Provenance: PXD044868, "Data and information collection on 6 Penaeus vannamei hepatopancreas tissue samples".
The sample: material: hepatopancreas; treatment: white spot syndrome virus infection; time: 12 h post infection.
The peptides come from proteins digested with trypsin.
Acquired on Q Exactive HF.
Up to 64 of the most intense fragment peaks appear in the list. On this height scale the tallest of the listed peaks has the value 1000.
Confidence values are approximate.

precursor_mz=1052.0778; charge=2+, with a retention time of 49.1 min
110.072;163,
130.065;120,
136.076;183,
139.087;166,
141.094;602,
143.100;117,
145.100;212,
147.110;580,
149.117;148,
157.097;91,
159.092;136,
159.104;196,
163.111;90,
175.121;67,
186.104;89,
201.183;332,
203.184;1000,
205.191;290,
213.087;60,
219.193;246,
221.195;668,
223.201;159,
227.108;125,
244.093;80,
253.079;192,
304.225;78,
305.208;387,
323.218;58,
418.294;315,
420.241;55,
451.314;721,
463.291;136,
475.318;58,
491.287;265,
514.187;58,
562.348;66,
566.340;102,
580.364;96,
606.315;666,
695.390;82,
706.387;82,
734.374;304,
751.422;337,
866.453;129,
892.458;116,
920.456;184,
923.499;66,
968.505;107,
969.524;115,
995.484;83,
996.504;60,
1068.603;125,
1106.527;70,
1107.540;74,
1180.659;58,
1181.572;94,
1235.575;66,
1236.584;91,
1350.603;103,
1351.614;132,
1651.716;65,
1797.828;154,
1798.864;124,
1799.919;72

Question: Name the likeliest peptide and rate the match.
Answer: (itraq8)-IGSGSFDLVLDDEK(itraq8)
Certainty: 0.99

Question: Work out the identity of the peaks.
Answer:
| m/z | ion |
|---|---|
| 418.294 | b1+ |
| 451.314 | y1+ |
| 475.318 | b2+ |
| 562.348 | b3+ |
| 580.364 | y2+ |
| 695.390 | y3+ |
| 734.374 | y10-NH3++ |
| 923.499 | y5+ |
| 968.505 | b7+ |
| 1180.659 | b9+ |

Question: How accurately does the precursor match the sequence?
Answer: Theory gives m/z 1052.0751; the error is then +2.6 ppm.

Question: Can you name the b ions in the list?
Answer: b1, b2, b3, b7 and b9.

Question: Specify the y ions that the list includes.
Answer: y1, y2, y3 and y5.

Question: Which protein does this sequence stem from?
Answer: DNA-directed RNA polymerase subunit (C7M84_017118, A0A423SL49), residues 1457 to 1470.